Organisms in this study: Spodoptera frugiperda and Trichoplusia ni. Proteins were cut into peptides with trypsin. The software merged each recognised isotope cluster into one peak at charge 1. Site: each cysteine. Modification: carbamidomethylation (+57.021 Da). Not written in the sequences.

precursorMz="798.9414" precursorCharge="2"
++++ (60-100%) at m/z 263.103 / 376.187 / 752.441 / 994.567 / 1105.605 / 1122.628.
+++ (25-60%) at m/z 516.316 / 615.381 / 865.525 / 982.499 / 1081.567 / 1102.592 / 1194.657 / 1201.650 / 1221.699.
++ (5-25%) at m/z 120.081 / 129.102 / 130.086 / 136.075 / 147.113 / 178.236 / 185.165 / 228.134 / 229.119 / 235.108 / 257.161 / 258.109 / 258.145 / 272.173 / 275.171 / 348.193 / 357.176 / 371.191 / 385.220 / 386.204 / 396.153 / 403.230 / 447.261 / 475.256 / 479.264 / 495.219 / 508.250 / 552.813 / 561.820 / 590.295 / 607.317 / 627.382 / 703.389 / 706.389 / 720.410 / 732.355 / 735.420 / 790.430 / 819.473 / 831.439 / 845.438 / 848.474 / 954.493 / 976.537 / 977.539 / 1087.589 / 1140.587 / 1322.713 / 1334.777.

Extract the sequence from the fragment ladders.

The precursor has m/z 798.9414 and charge 2+, which gives a neutral mass of 1595.868 Da.

Starting from water plus a proton (19.018), the y series reads from the C-terminus:
y1 147.113: +128.095 = K
y2 275.171: +128.058 = Q
y3 403.230: +128.059 = Q
y4 516.316: +113.086 = L/I
y5 615.381: +99.065 = V
y6 752.441: +137.060 = H
y7 865.525: +113.084 = L/I
y8 994.567: +129.042 = E
y9 1122.628: +128.061 = Q
y10 1221.699: +99.071 = V
y11 1334.777: +113.078 = L/I
The gap from the last y ion to the whole peptide (MH+) is 262.10, which corresponds to tentatively D + F, or M + M, order unknown

b series from the N-terminal end, starting value H+ (1.007):
b2 263.103: +262.096 = tentatively D + F, or M + M, order unknown
b3 376.187: +113.084 = L/I
b4 475.256: +99.069 = V
b6 732.355: +257.099 = tentatively A + W, or C(+57.02) + P, or E + Q, order unknown
b7 845.438: +113.083 = L/I
b8 982.499: +137.061 = H
b9 1081.567: +99.068 = V
b10 1194.657: +113.090 = L/I
b11 1322.713: +128.056 = Q
From the end of the b ladder to the whole peptide (MH+, less water): 256.15 = tentatively K + Q, order unknown

So far the sequence reads <262.096>LVQELHVLQQK, with masses in place of the unread parts. Leu and Ile weigh the same, so both are written L.

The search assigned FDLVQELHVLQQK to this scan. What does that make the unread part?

262.096: FD, 262.095 by calculation
The whole peptide comes to 1595.867 Da, against 1595.868 measured.

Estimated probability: 99%
Labelled peaks: 147.11 -> y1 +K, 275.17 -> y2 +Q, 403.23 -> y3 +Q, 516.32 -> y4 +L, 615.38 -> y5 +V, 752.44 -> y6 +H, 865.53 -> y7 +L, 994.57 -> y8 +E, 1122.63 -> y9 +Q, 561.82 -> y9++, 1221.70 -> y10 +V, 1334.78 -> y11 +L, 263.10 -> b2 +FD, 376.19 -> b3 +L, 475.26 -> b4 +V, 732.36 -> b6 +QE, 845.44 -> b7 +L, 982.50 -> b8 +H, 1081.57 -> b9 +V, 1194.66 -> b10 +L, 1322.71 -> b11 +Q, 129.10 -> y1-H2O, 130.09 -> y1-NH3, 257.16 -> y2-H2O, 258.15 -> y2-NH3, 385.22 -> y3-H2O, 386.20 -> y3-NH3, 735.42 -> y6-NH3, 977.54 -> y8-NH3, 1105.61 -> y9-NH3, 552.81 -> y9-H2O++, 235.11 -> a2, 348.19 -> a3, 447.26 -> a4, 790.43 -> prec-NH3++, 228.13 -> VQ internal, 229.12 -> DL internal, 258.11 -> QE internal, 357.18 -> VQE internal, 371.19 -> QEL internal, 479.26 -> ELHV internal, 508.25 -> QELH internal, 120.08 -> imm(F)